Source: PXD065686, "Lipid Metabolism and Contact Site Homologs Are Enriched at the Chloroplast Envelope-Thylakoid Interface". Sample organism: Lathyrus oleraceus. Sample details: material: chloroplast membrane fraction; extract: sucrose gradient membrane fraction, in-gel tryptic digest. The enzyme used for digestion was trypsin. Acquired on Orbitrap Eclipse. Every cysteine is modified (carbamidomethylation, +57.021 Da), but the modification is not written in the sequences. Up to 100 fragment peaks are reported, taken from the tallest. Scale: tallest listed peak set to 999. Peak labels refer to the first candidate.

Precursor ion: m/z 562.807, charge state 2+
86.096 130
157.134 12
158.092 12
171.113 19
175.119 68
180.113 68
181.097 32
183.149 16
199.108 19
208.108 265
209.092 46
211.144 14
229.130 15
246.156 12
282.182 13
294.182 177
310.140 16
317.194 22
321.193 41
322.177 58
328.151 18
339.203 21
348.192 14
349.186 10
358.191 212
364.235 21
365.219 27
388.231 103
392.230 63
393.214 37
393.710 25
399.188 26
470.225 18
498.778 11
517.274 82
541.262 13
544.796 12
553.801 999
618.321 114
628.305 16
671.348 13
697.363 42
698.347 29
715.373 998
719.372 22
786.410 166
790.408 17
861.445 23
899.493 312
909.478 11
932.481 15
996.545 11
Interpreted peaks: y1 = 175.119; y5 = 618.321; y6 = 715.373; y6++ = 358.191; y7 = 786.410; y7++ = 393.710; y8 = 899.493; y9 = 996.545; y9++ = 498.778; b3 = 339.203; y1-NH3 = 158.092; y6-H2O = 697.363; y6-NH3 = 698.347; y6-H2O++ = 349.186; b2-H2O = 208.108; b2-NH3 = 209.092; b3-H2O = 321.193; b3-NH3 = 322.177; b4-H2O = 392.230; b4-NH3 = 393.214; b9-H2O = 932.481; parent-H2O++ = 553.801; int. PL-CO = 183.149; int. PL = 211.144; int. PLA = 282.182; int. PQDSL = 541.262; L/I immonium = 86.096
Best match: QPLAPQDSLR (0.75)